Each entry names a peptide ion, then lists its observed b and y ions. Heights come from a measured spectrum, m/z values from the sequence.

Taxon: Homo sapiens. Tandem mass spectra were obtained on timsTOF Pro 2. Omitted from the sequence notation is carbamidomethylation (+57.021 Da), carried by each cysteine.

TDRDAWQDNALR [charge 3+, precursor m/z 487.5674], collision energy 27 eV
  288.203(28%) "y2"
  373.167(52%) "b6++"
  473.283(51%) "y4"
  487.246(77%) "y8++"
  488.210(56%) "b4"
  559.247(39%) "b5"
  588.310(100%) "y5"
  680.324(49%) "y11++"
  716.369(40%) "y6"
  745.326(56%) "b6"
  902.448(29%) "y7"

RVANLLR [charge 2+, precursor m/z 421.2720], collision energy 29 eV
  441.257(19%) "b4"
  515.330(51%) "y4"
  554.341(89%) "b5"
  586.367(49%) "y5"
  667.425(27%) "b6"
  685.436(100%) "y6"

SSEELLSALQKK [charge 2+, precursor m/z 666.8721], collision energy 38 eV
  175.071(5%) "b2"
  275.208(61%) "y2"
  304.114(64%) "b3"
  403.266(33%) "y3"
  433.157(53%) "b4"
  516.350(42%) "y4"
  546.241(43%) "b5"
  587.388(51%) "y5"
  659.325(38%) "b6"
  674.420(100%) "y6"
  746.357(39%) "b7"
  787.504(43%) "y7"
  817.394(35%) "b8"
  900.588(45%) "y8"
  1029.630(11%) "y9"
  1158.673(11%) "y10"

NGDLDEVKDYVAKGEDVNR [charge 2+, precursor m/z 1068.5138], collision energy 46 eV
  503.257(54%) "y4"
  644.252(100%) "b6"
  817.416(59%) "y7"
  1319.611(47%) "b12"
  1633.770(61%) "b15"

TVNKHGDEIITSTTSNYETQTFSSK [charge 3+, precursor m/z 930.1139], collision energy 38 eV
  321.177(70%) "y3"
  468.245(69%) "y4"
  497.751(39%) "b9++"
  545.756(40%) "y9++"
  569.293(79%) "y5"
  604.817(74%) "b11++"
  648.333(39%) "b12++"
  696.818(60%) "y12++"
  697.352(10%) "y6"
  698.857(100%) "b13++"
  747.341(62%) "y13++"
  749.381(71%) "b14++"
  792.897(64%) "b15++"
  798.399(73%) "y7"
  841.381(43%) "y15++"
  849.918(80%) "b16++"
  881.411(67%) "b8"
  897.923(57%) "y16++"
  927.442(57%) "y8"
  931.450(80%) "b17++"
  994.495(68%) "b9"
  995.971(38%) "b18++"
  1046.495(33%) "b19++"
  1090.505(49%) "y9"
  1107.579(37%) "b10"
  1110.524(45%) "b20++"
  1161.048(58%) "b21++"
  1204.548(18%) "y10"
  1208.627(52%) "b11"
  1234.582(58%) "b22++"
  1278.098(48%) "b23++"
  1291.580(59%) "y11"
  1295.659(30%) "b12"
  1321.615(52%) "b24++"
  1392.628(40%) "y12"
  1396.707(42%) "b13"
  1493.675(28%) "y13"
  1580.708(7%) "y14"
  1681.755(25%) "y15"

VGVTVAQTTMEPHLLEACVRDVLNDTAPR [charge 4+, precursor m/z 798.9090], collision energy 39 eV
  256.166(79%) "b3"
  343.209(24%) "y3"
  357.213(100%) "b4"
  444.257(25%) "y4"
  456.282(31%) "b5"
  527.319(39%) "b6"
  655.377(54%) "b7"
  673.326(41%) "y6"
  743.875(48%) "y13++"
  756.425(39%) "b8"
  786.410(31%) "y7"
  789.421(20%) "b15++"
  808.396(45%) "y14++"
  864.939(54%) "y15++"
  889.461(79%) "b17++"
  921.481(49%) "y16++"
  988.513(12%) "b10"
  990.010(37%) "y17++"
  1000.506(71%) "y9"
  1038.536(46%) "y18++"
  1103.058(42%) "y19++"
  1168.578(39%) "y20++"
  1219.102(68%) "y21++"
  1269.626(54%) "y22++"
  1333.655(58%) "y23++"
  1369.173(46%) "y24++"
  1518.766(42%) "y27++"

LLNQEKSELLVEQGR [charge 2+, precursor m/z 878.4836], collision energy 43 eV
  341.218(100%) "b3"
  360.199(84%) "y3"
  469.277(48%) "b4"
  489.242(38%) "y4"
  588.310(54%) "y5"
  598.320(21%) "b5"
  701.394(38%) "y6"
  726.414(7%) "b6"
  813.446(29%) "b7"
  814.478(54%) "y7"
  943.521(16%) "y8"
  1030.553(39%) "y9"
  1158.648(27%) "y10"
  1168.657(22%) "b10"
  1287.690(16%) "y11"

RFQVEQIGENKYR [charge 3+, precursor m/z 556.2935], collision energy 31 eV
  338.182(46%) "y2"
  432.235(100%) "b3"
  531.304(66%) "b4"
  580.320(86%) "y4"
  660.346(62%) "b5"
  766.384(59%) "y6"
  788.405(64%) "b6"
  879.468(44%) "y7"
  1136.569(29%) "y9"

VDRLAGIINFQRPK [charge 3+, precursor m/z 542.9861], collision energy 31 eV
  528.325(38%) "y4"
  555.325(18%) "b5"
  612.346(32%) "b6"
  675.394(24%) "y5"
  706.928(100%) "y12++"
  725.430(50%) "b7"
  789.437(9%) "y6"
  838.515(25%) "b8"
  902.521(21%) "y7"

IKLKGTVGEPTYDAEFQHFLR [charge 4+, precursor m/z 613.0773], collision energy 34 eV
  355.270(100%) "b3"
  435.271(37%) "y3"
  524.272(50%) "y8++"
  581.786(86%) "y9++"
  700.389(33%) "y5"
  762.367(37%) "y12++"
  855.400(51%) "y14++"
  926.567(13%) "b9"
  1047.537(30%) "y8"

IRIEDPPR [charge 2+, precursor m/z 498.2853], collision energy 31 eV
  270.192(15%) "b2"
  272.172(6%) "y2"
  369.224(100%) "y3"
  484.251(24%) "y4"
  512.319(30%) "b4"
  613.294(15%) "y5"
  627.346(80%) "b5"
  724.399(16%) "b6"
  726.378(21%) "y6"
  821.452(13%) "b7"

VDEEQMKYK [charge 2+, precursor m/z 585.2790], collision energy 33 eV
  310.176(31%) "y2"
  344.145(60%) "b3"
  438.271(34%) "y3"
  569.312(57%) "y4"
  601.246(29%) "b5"
  697.370(30%) "y5"
  732.287(38%) "b6"
  826.413(32%) "y6"
  955.455(33%) "y7"
  1023.445(100%) "b8"
  1070.482(53%) "y8"

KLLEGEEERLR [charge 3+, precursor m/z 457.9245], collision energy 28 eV
  287.177(14%) "y4++"
  288.203(13%) "y2"
  351.698(24%) "y5++"
  416.220(7%) "y6++"
  444.304(10%) "y3"
  444.730(8%) "y7++"
  509.252(32%) "y8++"
  565.794(87%) "y9++"
  573.347(5%) "y4"
  622.336(100%) "y10++"
  670.377(12%) "b6"
  702.389(12%) "y5"
  799.420(11%) "b7"
  831.432(6%) "y6"
  888.453(11%) "y7"
  928.462(5%) "b8"
  1017.496(6%) "y8"
  1130.580(6%) "y9"